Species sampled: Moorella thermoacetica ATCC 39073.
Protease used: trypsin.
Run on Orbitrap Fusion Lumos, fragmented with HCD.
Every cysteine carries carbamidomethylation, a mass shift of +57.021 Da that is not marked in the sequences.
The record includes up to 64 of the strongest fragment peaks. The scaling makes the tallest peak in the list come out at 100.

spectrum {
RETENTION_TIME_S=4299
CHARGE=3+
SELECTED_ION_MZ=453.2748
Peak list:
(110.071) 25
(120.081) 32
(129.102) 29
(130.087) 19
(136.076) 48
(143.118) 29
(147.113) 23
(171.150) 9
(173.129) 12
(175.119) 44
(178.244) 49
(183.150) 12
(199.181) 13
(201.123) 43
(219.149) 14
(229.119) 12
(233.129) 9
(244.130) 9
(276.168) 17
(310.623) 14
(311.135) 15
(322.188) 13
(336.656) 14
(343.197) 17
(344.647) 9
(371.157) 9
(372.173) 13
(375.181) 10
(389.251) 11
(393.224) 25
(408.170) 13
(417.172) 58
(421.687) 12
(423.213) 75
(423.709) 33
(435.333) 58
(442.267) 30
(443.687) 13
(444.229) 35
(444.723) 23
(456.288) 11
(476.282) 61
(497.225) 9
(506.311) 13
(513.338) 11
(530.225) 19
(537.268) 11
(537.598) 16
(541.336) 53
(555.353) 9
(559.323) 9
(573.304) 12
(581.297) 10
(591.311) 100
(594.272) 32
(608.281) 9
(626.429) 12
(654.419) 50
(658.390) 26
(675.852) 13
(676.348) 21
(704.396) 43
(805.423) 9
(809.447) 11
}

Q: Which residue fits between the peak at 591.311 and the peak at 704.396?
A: gap=113.085; residue=leucine or isoleucine (L/I); residue mass=113.084

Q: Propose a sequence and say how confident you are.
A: KDVVVLLDSITR
Estimated confidence: 99%

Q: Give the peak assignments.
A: y(1) (175.12), b(2) (244.13), y(2) (276.17), b(3) (343.20), y(3) (389.25), b(4) (442.27), y(4) (476.28), a(5) (513.34), b(5) (541.34), y(5)-H2O (573.30), y(5) (591.31), a(6) (626.43), b(6) (654.42), y(6) (704.40)

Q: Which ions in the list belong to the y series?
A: y1, y2, y3, y4, y5 and y6.